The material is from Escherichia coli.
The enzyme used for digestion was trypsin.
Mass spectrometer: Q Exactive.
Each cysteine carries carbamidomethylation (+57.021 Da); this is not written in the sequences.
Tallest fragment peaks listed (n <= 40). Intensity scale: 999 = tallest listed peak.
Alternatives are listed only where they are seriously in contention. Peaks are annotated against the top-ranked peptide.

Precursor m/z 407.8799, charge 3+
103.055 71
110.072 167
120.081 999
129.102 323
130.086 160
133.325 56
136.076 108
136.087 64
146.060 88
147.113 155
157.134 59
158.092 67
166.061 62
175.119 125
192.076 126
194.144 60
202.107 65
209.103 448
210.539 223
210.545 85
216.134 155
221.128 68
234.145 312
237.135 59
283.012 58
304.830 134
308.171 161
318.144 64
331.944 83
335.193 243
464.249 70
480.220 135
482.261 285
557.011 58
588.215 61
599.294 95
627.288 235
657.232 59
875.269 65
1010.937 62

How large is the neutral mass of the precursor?
1220.618 Da = 3 × (m/z − 1.00728).

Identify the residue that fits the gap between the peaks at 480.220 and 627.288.
The step is 147.068; phenylalanine (F) has residue mass 147.068 and matches it.

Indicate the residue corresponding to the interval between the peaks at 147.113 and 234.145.
Here the gap is 87.032, a match for serine (S) with its residue mass of 87.032.

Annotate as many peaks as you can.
{"147.113": "y1 +K", "234.145": "y2 +S", "335.193": "y3 +T", "482.261": "y4 +F", "209.103": "b2 +AH", "308.171": "b3 +V", "480.220": "b5 +GD", "627.288": "b6 +F", "129.102": "y1-H2O", "130.086": "y1-NH3", "216.134": "y2-H2O", "464.249": "y4-H2O", "599.294": "a6", "237.135": "HV internal", "110.072": "Imm-H", "120.081": "Imm-F"}

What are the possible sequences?
AHVGDFIFTSK - 99%

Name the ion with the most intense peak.
Identity of m/z 120.081: Imm-F - the immonium ion of phenylalanine.

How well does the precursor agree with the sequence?
The mass error is -0.9 ppm, as the calculated m/z is 407.8803.

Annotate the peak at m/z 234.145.
m/z 234.145: y2, the last 2 residues (SK), charge 1+.